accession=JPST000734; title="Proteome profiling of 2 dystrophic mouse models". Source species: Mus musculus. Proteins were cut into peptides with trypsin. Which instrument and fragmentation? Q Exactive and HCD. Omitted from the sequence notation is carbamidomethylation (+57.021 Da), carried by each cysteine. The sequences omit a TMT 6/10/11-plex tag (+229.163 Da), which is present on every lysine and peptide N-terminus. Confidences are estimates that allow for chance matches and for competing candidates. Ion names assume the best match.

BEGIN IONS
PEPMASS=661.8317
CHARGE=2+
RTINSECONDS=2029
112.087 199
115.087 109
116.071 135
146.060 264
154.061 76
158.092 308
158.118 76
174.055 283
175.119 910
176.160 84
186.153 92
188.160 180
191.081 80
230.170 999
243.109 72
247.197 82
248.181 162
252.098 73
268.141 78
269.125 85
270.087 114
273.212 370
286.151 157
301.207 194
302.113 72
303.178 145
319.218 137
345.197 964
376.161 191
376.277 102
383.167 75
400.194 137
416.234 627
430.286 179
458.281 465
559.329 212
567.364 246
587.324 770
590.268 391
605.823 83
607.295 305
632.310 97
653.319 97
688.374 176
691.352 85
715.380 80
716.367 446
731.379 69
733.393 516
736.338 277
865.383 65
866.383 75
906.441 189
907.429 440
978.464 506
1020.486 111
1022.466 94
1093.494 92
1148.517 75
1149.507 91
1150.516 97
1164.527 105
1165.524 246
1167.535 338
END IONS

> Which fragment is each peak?
175.119 y1 +R, 303.178 y2 +Q, 607.295 y4 +W[Trp->Kynurenin]N, 736.338 y5 +E, 865.383 y6 +E, 978.464 y7 +L, 345.197 b1 +D, 458.281 b2 +L, 587.324 b3 +E, 716.367 b4 +E, 906.441 b5 +W[Trp->Kynurenin], 1020.486 b6 +N, 158.092 y1-NH3, 286.151 y2-NH3, 400.194 y3-NH3, 590.268 y4-NH3, 430.286 a2, 559.329 a3, 688.374 a4, 653.319 precursor-NH3++, 243.109 internal NQ, 112.087 imm(R-NH3), 230.170 whole tag

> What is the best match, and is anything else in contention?
DLEEW[Trp->Kynurenin]NQR
Match confidence: 0.90
Competing matches: none close